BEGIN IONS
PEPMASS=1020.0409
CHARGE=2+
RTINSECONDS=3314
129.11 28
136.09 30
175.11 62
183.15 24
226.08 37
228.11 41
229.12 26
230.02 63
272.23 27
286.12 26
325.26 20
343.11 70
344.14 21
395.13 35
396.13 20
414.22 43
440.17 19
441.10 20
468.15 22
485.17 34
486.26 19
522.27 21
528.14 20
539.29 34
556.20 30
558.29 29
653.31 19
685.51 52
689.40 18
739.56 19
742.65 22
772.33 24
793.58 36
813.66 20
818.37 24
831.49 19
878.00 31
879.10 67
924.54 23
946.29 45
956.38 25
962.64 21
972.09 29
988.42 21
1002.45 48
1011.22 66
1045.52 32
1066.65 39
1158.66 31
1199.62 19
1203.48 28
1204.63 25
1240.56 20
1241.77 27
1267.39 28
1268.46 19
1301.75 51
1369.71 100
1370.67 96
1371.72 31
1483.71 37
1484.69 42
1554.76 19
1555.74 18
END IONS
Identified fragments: 175.11 -> y1 +R | 558.29 -> y5 | 689.40 -> y6 +M | 818.37 -> y7 +E | 946.29 -> y8 +K | 1045.52 -> y9 +V | 1369.71 -> y12 +PQV | 685.51 -> y12++ | 1483.71 -> y13 +N | 742.65 -> y13++ | 1554.76 -> y14 +A | 813.66 -> y15++ +A | 962.64 -> y18++ +NLA | 230.02 -> b2 +DN | 343.11 -> b3 +L | 414.22 -> b4 +A | 485.17 -> b5 +A | 556.20 -> b6 +A | 468.15 -> b5-NH3 | 539.29 -> b6-NH3 | 653.31 -> b7-NH3 | 528.14 -> a6 | 1011.22 -> parent-H2O++ | 1370.67 -> y12 iso1 | 1484.69 -> y13 iso1 | 1555.74 -> y14 iso1
Best candidate: DNLAAANPQVVKEMQGVVR
Conf.: 99%
Next best: nothing close
Modifications: none
Chemical formula: C86H147N27O28S
Share of listed intensity explained: 49%
Cleavages seen: 13 of 18
Neutral mass: 2038.067 Da
Order taken from the database: P8-V10, Q15-V18

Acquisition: Protease used: trypsin. Instrument and fragmentation method: Orbitrap Fusion, HCD. Fragment m/z values are accurate only to about 0.5.